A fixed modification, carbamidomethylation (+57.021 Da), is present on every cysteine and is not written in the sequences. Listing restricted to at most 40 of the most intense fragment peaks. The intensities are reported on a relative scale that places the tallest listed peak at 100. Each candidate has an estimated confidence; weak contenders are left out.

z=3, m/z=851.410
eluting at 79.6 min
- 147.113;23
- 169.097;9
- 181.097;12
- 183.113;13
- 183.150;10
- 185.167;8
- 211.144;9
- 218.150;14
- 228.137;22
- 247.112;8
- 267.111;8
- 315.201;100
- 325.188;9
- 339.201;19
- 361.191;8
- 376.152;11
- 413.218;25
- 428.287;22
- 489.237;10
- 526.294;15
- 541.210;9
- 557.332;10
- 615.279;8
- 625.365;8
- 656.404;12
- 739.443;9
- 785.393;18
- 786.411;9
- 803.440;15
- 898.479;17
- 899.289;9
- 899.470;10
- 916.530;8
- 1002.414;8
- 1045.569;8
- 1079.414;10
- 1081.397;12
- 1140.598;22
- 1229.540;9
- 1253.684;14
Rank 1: INPLQM(ox)EEEEFMEIM(ox)VEIPAK
How sure: 0.80
Runners-up: INPLQMEEEEFM(ox)EIM(ox)VEIPAK [0.05]
These differ only in where the modification sits.
Peak identities (top candidate):
147.113 → y1
218.150 → y2
315.201 → y3
428.287 → y4
557.332 → y5
656.404 → y6
803.440 → y7
916.530 → y8
1045.569 → y9
228.137 → b2
325.188 → b3
1229.540 → b10
739.443 → y7-CH4SO
786.411 → y7-NH3
169.097 → PA internal
183.150 → PL-CO internal
211.144 → PL internal
247.112 → M(ox)V internal
376.152 → M(ox)VE internal
489.237 → EIM(ox)V internal

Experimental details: Sample from Homo sapiens. Sample conditions: material: spermatozoa; clinical group: healthy normozoospermic fertile. The protease here was trypsin. MS instrument: Q Exactive HF.